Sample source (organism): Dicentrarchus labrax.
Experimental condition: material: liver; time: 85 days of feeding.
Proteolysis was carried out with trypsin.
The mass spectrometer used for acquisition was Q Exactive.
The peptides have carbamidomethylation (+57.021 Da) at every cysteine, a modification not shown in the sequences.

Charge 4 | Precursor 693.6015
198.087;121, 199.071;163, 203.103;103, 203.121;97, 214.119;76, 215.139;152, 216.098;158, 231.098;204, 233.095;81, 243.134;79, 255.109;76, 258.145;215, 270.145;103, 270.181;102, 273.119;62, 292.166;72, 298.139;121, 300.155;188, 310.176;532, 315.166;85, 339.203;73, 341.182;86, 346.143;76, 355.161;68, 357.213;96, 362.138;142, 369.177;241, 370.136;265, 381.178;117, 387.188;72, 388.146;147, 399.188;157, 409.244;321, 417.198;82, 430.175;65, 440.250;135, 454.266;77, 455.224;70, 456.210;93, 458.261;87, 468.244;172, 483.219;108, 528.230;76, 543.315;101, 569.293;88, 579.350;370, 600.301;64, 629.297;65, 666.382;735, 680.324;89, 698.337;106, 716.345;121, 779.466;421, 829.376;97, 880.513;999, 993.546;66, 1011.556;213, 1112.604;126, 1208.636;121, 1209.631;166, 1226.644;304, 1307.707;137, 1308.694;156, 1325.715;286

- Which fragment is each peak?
    310.176 y2 +YK
  409.244 y3 +V
  579.350 y5 +GI
  666.382 y6 +S
  779.466 y7 +L
  880.513 y8 +T
  1011.556 y9 +M
  1112.604 y10 +T
  1226.644 y11 +N
  1325.715 y12 +V
  300.155 b3 +GIE
  387.188 b4 +S
  716.345 b7 +VTE
  292.166 y2-H2O
  993.546 y9-H2O
  1208.636 y11-H2O
  1307.707 y12-H2O
  1308.694 y12-NH3
  369.177 b4-H2O
  468.244 b5-H2O
  569.293 b6-H2O
  698.337 b7-H2O
  829.376 b8-H2O
  198.087 int NT-H2O
  203.103 int TE-CO
  214.119 int VN
  215.139 int TI
  216.098 int NT
  231.098 int TE
  233.095 int TM
  243.134 int IE
  255.109 int GNT-H2O
  258.145 int LSG
  270.181 int GIV
  273.119 int GNT
  315.166 int VNT
  346.143 int MVD
  357.213 int SGIV
  362.138 int TEM
  388.146 int DGNT
  417.198 int ESVT
  1209.631 y11-H2O+i

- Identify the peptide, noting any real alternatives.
  GIESVTEMVDGNTIVNTMTLSGIVYK (99%)

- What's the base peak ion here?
  The peak at m/z 880.513 is the ion y8, which here means the last 8 residues (TLSGIVYK), charge 1+.

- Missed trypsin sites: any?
  No site was missed.